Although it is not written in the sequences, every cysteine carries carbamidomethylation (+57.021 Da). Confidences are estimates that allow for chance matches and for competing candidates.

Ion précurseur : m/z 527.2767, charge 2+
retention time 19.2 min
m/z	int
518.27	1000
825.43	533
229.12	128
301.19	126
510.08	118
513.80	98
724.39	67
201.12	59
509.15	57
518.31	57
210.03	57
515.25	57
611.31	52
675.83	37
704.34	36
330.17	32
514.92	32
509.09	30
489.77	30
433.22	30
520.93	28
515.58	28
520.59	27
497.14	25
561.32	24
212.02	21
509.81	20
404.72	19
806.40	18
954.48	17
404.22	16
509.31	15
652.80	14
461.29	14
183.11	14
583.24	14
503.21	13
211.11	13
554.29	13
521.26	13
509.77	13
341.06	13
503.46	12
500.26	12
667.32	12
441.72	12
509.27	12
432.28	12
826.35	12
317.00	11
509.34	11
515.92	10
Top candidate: VETYEAITK
Confidence: very strong, 99%
Modifications: none
Molecular formula: C47H76N10O17
Calculated monoisotopic mass: 1052.5390 Da
Mass error: -0.1 ppm
Explained intensity: 61%
Cleavages seen: 6 of 8
Precursor neutral mass: 1052.539 Da
Stretches of unproven order: A6-I7, T8-K9
Peaks accounted for: y4 (432.28), y5 (561.32), y6 (724.39), y7 (825.43), y8 (954.48), b2 (229.12), b3 (330.17), b7 (806.40), y7-H2O 2+ (404.22), b2-H2O (211.11), a2 (201.12), precursor-H2O 2+ (518.27)

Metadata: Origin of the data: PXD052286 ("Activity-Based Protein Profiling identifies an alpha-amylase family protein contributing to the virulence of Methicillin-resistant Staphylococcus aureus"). Source organism: Staphylococcus aureus. The proteins underwent trypsin digestion. How were the spectra acquired? On LTQ Orbitrap, using CID.